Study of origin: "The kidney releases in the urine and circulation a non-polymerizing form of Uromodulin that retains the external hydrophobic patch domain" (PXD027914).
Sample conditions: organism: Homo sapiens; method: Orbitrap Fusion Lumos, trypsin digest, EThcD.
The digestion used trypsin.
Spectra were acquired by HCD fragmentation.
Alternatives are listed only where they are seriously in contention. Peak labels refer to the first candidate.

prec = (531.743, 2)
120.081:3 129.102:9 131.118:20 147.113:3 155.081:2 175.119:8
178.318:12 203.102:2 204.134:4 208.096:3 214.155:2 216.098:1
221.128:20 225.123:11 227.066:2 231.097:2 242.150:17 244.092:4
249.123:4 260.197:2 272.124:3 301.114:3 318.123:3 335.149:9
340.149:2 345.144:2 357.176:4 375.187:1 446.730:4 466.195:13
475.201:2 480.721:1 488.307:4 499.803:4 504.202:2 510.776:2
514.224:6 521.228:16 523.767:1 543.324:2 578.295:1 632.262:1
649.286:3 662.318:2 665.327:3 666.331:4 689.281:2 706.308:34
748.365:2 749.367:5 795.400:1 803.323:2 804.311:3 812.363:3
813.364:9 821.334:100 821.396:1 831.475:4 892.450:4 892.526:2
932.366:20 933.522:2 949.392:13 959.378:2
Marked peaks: y1 175.119, a2 214.155, internal QD-CO 216.098, b2-NH3 225.123, b2 242.150, internal QD 244.092, internal QDG 301.114, y2-NH3 318.123, y2 335.149, b3-NH3 340.149, y5-NH3++ 345.144, b3 357.176, y7-H2O++ 466.195, y7++ 475.201, y3-NH3 504.202, y3 521.228, y4-NH3 632.262, y4 649.286, y5-NH3 689.281, y5 706.308, y6-H2O 803.323, y6-NH3 804.311, y6 821.334, y7-NH3 932.366, y7 949.392
Peptide: LQDGQWC(cam)R
Est. probability: 99%
PTMs: carbamidomethylation on C7; Chemical formula: C44H67N15O14S; Theoretical neutral mass: 1061.4713 Da; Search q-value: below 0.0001; Observed mass: 1061.471 Da; Residues the ladder does not order: none